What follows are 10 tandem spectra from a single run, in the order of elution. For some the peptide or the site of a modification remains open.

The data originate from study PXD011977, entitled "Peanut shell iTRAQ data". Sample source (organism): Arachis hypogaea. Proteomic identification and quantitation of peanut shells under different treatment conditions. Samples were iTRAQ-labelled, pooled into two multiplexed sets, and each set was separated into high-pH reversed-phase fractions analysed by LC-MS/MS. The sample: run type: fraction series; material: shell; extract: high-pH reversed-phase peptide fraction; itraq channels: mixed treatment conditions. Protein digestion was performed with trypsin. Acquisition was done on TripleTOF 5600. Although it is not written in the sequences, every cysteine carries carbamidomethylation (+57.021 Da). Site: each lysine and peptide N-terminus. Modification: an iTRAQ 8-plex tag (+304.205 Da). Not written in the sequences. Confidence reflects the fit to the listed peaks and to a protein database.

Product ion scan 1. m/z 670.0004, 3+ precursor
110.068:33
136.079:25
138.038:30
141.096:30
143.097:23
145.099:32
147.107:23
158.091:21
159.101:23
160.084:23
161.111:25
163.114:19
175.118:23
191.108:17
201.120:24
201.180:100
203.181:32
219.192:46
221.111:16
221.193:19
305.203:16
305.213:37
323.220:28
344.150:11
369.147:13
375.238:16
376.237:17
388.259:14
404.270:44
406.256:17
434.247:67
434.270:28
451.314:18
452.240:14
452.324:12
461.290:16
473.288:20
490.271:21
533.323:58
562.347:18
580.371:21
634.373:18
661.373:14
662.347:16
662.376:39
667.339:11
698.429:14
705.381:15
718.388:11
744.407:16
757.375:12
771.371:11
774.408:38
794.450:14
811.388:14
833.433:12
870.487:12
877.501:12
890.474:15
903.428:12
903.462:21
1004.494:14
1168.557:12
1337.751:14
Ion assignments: y1-NH3 at 158.091; y1 at 175.118; whole tag at 305.213; y3 at 375.238; y4 at 490.271; b2 at 533.323; b3 at 661.373; y7-NH3 at 757.375; y7 at 774.408; b5 at 833.433; y8 at 903.462; b7 at 1004.494
Interpretation: VEQGN[+0.9840]GNTEGQVDISR (confidence 85%); or VEQ[+0.9840]GNGNTEGQVDISR (confidence 10%)
Localization is not certain.
Theoretical neutral mass: 2006.9812 Da | Observed mass: 2006.979 Da

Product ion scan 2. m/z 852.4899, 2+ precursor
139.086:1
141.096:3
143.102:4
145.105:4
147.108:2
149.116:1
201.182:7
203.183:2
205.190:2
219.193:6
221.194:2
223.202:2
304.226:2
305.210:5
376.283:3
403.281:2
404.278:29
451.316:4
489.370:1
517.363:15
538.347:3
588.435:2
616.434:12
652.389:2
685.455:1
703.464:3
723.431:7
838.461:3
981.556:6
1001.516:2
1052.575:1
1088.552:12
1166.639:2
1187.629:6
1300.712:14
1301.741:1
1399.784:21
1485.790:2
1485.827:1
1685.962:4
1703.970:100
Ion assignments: whole tag at 305.210; a1 at 376.283; b1 at 404.278; y1 at 451.316; a2 at 489.370; b2 at 517.363; y2 at 538.347; a3 at 588.435; b3 at 616.434; y3 at 652.389; b4-H2O at 685.455; b4 at 703.464; y4 at 723.431; y5 at 838.461; b6 at 981.556; y6 at 1001.516; b7 at 1052.575; y7 at 1088.552; b8 at 1166.639; y8 at 1187.629; y9 at 1300.712; precursor at 1703.970
Interpretation: VLVSYDANSK (confidence 99%)
Theoretical neutral mass: 1702.9715 Da | Observed mass: 1702.965 Da | Termini: one end was not made by the enzyme

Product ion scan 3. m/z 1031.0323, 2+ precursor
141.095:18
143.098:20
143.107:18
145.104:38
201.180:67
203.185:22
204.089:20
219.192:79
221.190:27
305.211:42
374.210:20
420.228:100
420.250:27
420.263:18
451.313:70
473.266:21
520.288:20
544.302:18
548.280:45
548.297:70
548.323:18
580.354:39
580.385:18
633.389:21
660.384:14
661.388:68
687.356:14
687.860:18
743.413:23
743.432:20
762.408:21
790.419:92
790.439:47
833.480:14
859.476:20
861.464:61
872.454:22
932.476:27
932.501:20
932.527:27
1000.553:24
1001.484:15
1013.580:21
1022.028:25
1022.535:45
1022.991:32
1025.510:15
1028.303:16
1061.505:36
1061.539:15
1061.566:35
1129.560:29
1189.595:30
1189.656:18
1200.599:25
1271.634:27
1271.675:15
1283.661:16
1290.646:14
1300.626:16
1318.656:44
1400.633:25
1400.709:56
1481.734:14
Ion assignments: whole tag at 305.211; y1 at 451.313; b2 at 548.297; y2 at 580.354; a3 at 633.389; b3 at 661.388; y3 at 743.432; b4 at 790.419; b5 at 861.464; y4 at 872.454; b6 at 932.501; precursor-H2O++ at 1022.028; precursor-NH3++ at 1022.535; b7 at 1061.539; y6 at 1129.560; b8 at 1189.595; y7 at 1200.599; y8 at 1271.634; a9 at 1290.646; b9-H2O at 1300.626; b9 at 1318.656; y9 at 1400.709; b10 at 1481.734
Interpretation: N[+0.9840]QIEAAEQEYEK (confidence 70%); or NQ[+0.9840]IEAAEQEYEK (confidence 30%)
Localization is not certain.
Observed mass: 2060.050 Da

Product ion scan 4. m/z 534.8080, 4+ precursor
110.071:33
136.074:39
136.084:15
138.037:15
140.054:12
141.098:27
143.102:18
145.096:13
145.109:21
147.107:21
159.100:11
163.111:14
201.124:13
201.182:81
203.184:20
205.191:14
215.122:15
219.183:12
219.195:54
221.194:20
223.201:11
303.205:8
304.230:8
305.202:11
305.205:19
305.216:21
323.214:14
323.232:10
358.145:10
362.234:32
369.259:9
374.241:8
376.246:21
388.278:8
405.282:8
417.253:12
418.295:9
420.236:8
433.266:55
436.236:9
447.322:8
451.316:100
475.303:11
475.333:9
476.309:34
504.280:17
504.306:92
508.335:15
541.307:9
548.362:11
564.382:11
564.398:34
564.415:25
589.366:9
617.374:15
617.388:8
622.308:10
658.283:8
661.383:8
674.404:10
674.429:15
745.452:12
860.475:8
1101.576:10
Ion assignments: y4-NH3++ at 374.241; b1 at 376.246; a2 at 405.282; b2 at 433.266; y1 at 451.316; a3 at 476.309; b3 at 504.306; y2 at 564.398; b4 at 617.388; b5 at 674.404; b6 at 745.452; b7 at 860.475
Interpretation: AGAIGAN[+0.9840]NQAAQSILK (confidence 80%); or AGAIGANN[+0.9840]QAAQSILK (confidence 10%); or AGAIGANNQAAQ[+0.9840]SILK (confidence 5%)
Localization is not certain.
Observed mass: 2135.203 Da

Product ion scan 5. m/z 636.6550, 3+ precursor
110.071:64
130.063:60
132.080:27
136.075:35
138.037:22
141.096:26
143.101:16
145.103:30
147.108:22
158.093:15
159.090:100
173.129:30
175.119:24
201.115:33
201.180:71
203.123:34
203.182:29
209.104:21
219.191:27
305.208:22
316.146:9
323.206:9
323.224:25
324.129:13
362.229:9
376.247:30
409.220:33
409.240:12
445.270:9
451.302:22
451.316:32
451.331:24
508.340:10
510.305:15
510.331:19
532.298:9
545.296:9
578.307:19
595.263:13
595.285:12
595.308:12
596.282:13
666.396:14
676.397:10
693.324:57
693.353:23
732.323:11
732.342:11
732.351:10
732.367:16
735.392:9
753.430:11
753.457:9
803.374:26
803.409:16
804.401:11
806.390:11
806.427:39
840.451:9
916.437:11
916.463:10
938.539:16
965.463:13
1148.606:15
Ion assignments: imm. H at 110.071; y1-NH3 at 158.093; imm. W at 159.090; y1 at 175.119; int(HAD) at 324.129; b1 at 376.247; y3 at 409.220; b2-H2O at 445.270; b3 at 578.307; y5 at 595.285; y6 at 732.342; y7 at 803.374; b5 at 806.427; y8 at 916.463
Interpretation: ASN[+0.9840]DLWLAHADFSR (confidence 99%)
Theoretical neutral mass: 1906.9480 Da | Observed mass: 1906.943 Da

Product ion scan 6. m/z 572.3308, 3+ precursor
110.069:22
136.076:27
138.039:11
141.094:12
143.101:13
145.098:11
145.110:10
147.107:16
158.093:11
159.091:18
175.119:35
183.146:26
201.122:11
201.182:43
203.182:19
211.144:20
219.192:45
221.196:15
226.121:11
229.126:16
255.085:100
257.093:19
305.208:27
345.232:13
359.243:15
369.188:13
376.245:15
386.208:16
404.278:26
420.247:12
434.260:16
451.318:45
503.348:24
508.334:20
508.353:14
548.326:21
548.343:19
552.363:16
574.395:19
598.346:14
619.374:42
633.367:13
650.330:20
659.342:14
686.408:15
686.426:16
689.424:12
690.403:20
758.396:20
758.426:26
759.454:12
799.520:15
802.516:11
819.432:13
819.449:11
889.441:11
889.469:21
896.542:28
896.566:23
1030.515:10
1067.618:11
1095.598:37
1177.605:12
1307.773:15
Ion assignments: y1-NH3 at 158.093; y1 at 175.119; b1 at 376.245; b3 at 548.343; b4 at 619.374; y6 at 686.426; b5 at 690.403; b6 at 819.449; y8 at 896.566
Interpretation: ATAAAEPLLLN[+0.9840]AVR (confidence 55%)
Observed mass: 1713.971 Da

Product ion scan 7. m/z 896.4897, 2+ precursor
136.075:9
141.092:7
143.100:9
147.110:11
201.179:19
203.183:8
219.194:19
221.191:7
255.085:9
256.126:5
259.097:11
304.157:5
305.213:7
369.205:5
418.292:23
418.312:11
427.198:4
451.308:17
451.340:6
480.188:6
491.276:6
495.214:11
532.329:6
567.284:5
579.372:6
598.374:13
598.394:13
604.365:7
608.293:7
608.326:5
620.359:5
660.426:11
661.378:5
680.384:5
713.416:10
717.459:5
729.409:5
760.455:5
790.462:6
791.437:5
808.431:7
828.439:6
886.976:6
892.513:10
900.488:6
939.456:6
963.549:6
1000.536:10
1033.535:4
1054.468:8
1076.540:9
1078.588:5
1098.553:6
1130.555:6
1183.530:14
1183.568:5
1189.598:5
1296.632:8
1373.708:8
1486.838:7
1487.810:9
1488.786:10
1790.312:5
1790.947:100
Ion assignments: whole tag at 305.213; b1 at 418.292; y2 at 598.394; b3 at 660.426; y3 at 713.416; y4 at 828.439; precursor-H2O++ at 886.976; b5 at 892.513; b6 at 963.549; y6 at 1000.536; b7 at 1078.588; y9 at 1373.708
Interpretation: LLEMTADDFK picked at isotope +1 (confidence 99%)
Theoretical neutral mass: 1789.9745 Da | Observed mass: 1790.965 Da (M+1 peak)

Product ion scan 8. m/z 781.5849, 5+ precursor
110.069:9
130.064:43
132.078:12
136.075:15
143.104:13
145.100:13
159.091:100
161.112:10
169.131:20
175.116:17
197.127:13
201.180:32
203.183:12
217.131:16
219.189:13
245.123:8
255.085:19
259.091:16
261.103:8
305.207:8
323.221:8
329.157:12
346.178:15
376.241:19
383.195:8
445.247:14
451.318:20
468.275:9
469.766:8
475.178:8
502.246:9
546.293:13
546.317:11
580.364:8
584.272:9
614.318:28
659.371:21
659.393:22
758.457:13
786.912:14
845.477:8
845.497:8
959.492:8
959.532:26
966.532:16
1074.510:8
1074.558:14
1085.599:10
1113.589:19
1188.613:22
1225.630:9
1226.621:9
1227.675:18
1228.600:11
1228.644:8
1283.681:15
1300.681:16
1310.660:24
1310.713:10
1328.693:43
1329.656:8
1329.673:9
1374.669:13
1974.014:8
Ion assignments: imm. Y at 136.075; imm. W at 159.091; int(PV-CO) at 169.131; y1 at 175.116; int(PV) at 197.127; y3-NH3 at 329.157; y3 at 346.178; y4 at 445.247; b1 at 468.275; y5 at 546.293; b8++ at 614.318; y6 at 659.393; y7 at 758.457; b11++ at 786.912; y8 at 845.477; y9 at 959.532; b6 at 966.532; y10 at 1074.558; a7 at 1085.599; b7 at 1113.589; y11 at 1188.613; b9-H2O at 1310.660; b9 at 1328.693; y24-H2O++ at 1329.656; y12 at 1374.669
Interpretation: YRPSSAFNTPFWTTNSGNPVWNN[+0.9840]NSVLTVGNR picked at isotope +1 (confidence 40%); or YRPSSAFNTPFWTTN[+0.9840]SGNPVWNN[+0.9840]NSVLTVGNR (confidence 20%); or YRPSSAFNTPFWTTNSGN[+0.9840]PVWNN[+0.9840]NSVLTVGNR (confidence 15%)
Observed mass: 3902.888 Da (M+1 peak)

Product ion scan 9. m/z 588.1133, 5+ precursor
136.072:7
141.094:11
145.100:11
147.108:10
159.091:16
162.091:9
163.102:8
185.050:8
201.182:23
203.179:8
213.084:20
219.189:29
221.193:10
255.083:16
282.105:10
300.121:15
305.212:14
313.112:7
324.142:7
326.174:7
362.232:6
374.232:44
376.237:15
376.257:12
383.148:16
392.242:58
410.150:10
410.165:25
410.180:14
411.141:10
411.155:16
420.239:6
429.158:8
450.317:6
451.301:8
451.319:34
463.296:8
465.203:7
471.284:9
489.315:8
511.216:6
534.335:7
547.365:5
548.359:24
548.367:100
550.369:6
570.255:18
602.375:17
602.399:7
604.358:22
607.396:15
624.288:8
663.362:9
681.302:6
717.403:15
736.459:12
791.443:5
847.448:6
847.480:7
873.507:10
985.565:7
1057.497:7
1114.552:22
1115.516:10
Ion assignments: whole tag at 305.212; b1 at 392.242; int(PDSE) at 429.158; y1 at 451.319; b2-H2O at 471.284; y2 at 548.367; b3 at 602.375; b4 at 717.403; b8 at 1057.497; b9 at 1114.552
Interpretation: SPIDN[-17.0265]GADGIAFFIAAPDSEIPK (confidence 35%)
Observed mass: 2935.530 Da

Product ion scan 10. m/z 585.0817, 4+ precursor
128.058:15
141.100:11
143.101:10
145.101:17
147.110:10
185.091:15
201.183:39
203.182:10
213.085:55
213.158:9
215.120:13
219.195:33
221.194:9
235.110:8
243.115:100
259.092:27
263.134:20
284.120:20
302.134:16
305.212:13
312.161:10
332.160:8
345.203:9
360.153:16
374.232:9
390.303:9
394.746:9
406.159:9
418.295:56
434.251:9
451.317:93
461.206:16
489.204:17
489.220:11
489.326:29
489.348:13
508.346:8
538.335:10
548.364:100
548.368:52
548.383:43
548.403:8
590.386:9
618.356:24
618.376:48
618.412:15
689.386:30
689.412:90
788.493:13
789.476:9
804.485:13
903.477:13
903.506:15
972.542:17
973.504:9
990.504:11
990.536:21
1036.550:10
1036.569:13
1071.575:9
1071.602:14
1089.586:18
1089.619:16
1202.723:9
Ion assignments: int(VDS) at 302.134; whole tag at 305.212; int(PDF) at 360.153; a1 at 390.303; b1 at 418.295; y1 at 451.317; b2 at 489.326; y2 at 548.368; a3 at 590.386; b3 at 618.376; b4 at 689.412; b6 at 903.506; b7-H2O at 972.542; b7 at 990.536; y6 at 1036.569; b8-H2O at 1071.602; b8 at 1089.619
Interpretation: LAEAVDSVIVPDFQ[+0.9840]PK (confidence 85%); or LAEAVDSVIVPDFQPK picked at isotope +1 (confidence 5%)
Either deamidation, or the instrument picked a heavier isotope.
Theoretical neutral mass: 2336.3089 Da | Observed mass: 2336.298 Da